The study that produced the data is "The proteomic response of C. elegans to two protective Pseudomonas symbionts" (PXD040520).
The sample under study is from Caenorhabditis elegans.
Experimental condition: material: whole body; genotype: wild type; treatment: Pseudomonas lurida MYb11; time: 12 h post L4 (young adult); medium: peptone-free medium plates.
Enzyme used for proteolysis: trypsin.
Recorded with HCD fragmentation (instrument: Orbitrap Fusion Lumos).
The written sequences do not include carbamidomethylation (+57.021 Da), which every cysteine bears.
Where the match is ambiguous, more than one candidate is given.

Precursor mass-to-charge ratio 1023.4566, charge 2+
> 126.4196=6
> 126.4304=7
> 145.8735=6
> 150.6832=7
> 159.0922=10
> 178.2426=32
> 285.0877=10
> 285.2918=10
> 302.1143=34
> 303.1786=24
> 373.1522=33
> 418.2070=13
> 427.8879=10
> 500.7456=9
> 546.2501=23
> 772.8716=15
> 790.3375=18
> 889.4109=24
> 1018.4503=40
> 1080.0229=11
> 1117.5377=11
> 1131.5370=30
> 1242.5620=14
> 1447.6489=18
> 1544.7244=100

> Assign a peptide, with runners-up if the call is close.
WDAEPSTQLEVNEEDAGR
Certainty: 0.99
Alternatives: none close

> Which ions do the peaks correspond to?
159.0922  W immonium
302.1143  b2
303.1786  y3
373.1522  b3
418.2070  y4
772.8716  y14^2+
790.3375  y7
889.4109  y8
1018.4503  y9
1131.5370  y10
1242.5620  y11-17
1544.7244  y14

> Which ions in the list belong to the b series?
b2 and b3.

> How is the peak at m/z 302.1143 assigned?
m/z 302.1143 is b2: the first 2 residues (WD), charge 1+.

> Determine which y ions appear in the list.
y3, y4, y7, y8, y9, y10 and y14.